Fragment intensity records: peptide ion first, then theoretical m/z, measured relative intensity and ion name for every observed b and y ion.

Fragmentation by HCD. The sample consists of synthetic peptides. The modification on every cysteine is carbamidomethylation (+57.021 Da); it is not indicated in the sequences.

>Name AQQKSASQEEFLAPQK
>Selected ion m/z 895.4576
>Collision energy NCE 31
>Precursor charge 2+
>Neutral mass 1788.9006
372.2242=100 [y3] 443.2613=29 [y4] 1334.6587=26 [y12] 200.1030=20 [b2] 1418.6910=14 [b13] 328.1616=13 [b3] 1176.5895=12 [y10] 1247.6266=12 [y11] 731.8804=10 [y13(2+)] 556.3453=8 [y5]
1347.6539=8 [b12] 543.2885=7 [b5] 795.9097=7 [y14(2+)] 1462.7537=7 [y13] 544.2543=6 [b10(2+)] 614.3256=6 [b6] 703.4138=6 [y6] 961.4989=6 [y8] 275.1714=5 [y2] 456.2565=4 [b4]
832.4564=4 [y7] 1087.5015=4 [b10] 701.3577=2 [b7] 829.4163=2 [b8] 1089.5575=2 [y9] 1234.5698=2 [b11] 1590.8123=2 [y14] 147.1128=1 [y1]

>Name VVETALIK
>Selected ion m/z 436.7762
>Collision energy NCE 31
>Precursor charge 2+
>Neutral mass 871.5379
674.4083=100 [y6] 773.4767=38 [y7] 199.1441=33 [b2] 260.1969=28 [y2] 545.3657=26 [y5] 147.1128=16 [y1] 373.2809=12 [y3] 444.3181=9 [y4] 328.1867=2 [b3]

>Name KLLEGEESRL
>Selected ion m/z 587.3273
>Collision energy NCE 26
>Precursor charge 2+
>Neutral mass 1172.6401
932.4683=100 [y8] 819.3843=52 [y7] 1045.5524=51 [y9] 690.3417=48 [y6] 375.2350=17 [y3] 242.1863=16 [b2] 355.2704=13 [b3] 484.3130=12 [b4] 799.4196=11 [b7] 521.7800=10 [b9(2+)]
504.2776=7 [y4] 633.3203=5 [y5] 670.3770=4 [b6] 523.2798=3 [y9(2+)] 132.1019=2 [y1] 466.7378=2 [y8(2+)] 541.3344=1 [b5]

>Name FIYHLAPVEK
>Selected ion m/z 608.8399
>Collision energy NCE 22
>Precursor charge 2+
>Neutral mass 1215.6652
478.7636=100 [y8(2+)] 956.5200=33 [y8] 656.3978=30 [y6] 543.3137=28 [y5] 674.3661=27 [b5] 745.4032=24 [b6] 793.4567=24 [y7] 261.1598=22 [b2] 472.2766=22 [y4] 397.2320=19 [y7(2+)]
561.2820=17 [b4] 1070.5669=14 [b9] 147.1128=13 [y1] 535.3057=9 [y9(2+)] 424.2231=8 [b3] 941.5244=8 [b8] 276.1554=7 [y2] 535.7871=3 [b9(2+)] 421.7316=1 [b7(2+)]

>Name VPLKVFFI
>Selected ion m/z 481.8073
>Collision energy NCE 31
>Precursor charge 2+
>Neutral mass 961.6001
432.2731=100 [y7(2+)] 132.1019=28 [y1] 438.3075=24 [b4] 766.4861=24 [y6] 279.1703=21 [y2] 653.4021=21 [y5] 863.5389=19 [y7] 197.1284=10 [b2] 684.4443=10 [b6] 831.5127=9 [b7]
537.3759=5 [b5] 426.2387=3 [y3] 310.2125=2 [b3] 416.2600=1 [b7(2+)] 525.3071=1 [y4]

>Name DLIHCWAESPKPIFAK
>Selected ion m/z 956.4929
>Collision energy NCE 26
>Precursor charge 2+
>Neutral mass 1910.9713
785.8954=100 [y13(2+)] 575.3552=42 [y5] 1025.4509=37 [b8] 479.2613=34 [b4] 1273.6940=32 [y11] 639.2919=31 [b5] 887.5349=31 [y8] 1087.6146=27 [y10] 1112.4829=24 [b9] 800.5029=23 [y7]
896.4083=23 [b7] 1433.7246=23 [y12] 898.9794=22 [y15(2+)] 1016.5775=22 [y9] 365.2183=19 [y3] 842.4374=18 [y14(2+)] 883.4402=17 [b15(2+)] 1337.6307=16 [b11] 825.3712=15 [b6] 717.3659=8 [y12(2+)]
847.9216=6 [b14(2+)] 1547.7675=6 [b13] 229.1183=5 [b2]

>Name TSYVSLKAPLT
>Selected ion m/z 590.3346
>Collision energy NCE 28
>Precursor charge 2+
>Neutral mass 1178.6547
729.4505=100 [y7] 352.1503=62 [b3] 120.0655=42 [y1] 189.0870=39 [b2] 330.2024=39 [y3] 828.5189=39 [y8] 529.3344=30 [y5] 850.4669=27 [b8] 401.2395=24 [y4] 642.4185=21 [y6]
451.2187=19 [b4] 474.2635=16 [b9(2+)] 991.5823=16 [y9] 1060.6038=14 [b10] 233.1496=6 [y2] 496.2948=6 [y9(2+)] 538.2507=6 [b5] 651.3348=5 [b6] 530.8055=4 [b10(2+)] 947.5197=4 [b9]
425.7371=3 [b8(2+)] 779.4298=3 [b7] 1078.6143=1 [y10]

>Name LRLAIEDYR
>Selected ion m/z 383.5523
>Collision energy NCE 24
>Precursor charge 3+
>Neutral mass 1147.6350
454.3136=100 [b4] 338.1823=58 [y2] 582.2518=50 [y4] 453.2092=35 [y3] 567.3977=32 [b5] 175.1190=11 [y1] 383.2765=10 [b3] 227.6604=4 [b4(2+)] 695.3359=4 [y5] 348.1716=2 [y5(2+)]
696.4403=2 [b6] 227.1082=1 [y3(2+)] 284.2025=1 [b5(2+)] 518.2827=1 [y8(2+)]

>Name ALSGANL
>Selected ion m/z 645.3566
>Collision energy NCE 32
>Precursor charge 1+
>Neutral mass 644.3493
246.1448=100 [y2] 400.2191=63 [b5] 185.1284=56 [b2] 329.1819=52 [b4] 272.1605=32 [b3] 514.2620=29 [b6] 317.1819=23 [y3] 461.2354=22 [y5] 374.2034=10 [y4]

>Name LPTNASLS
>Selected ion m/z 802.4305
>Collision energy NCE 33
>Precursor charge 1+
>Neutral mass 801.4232
497.2718=100 [b5] 584.3038=65 [b6] 426.2347=58 [b4] 211.1441=39 [b2] 689.3464=38 [y7] 697.3879=32 [b7] 312.1918=24 [b3]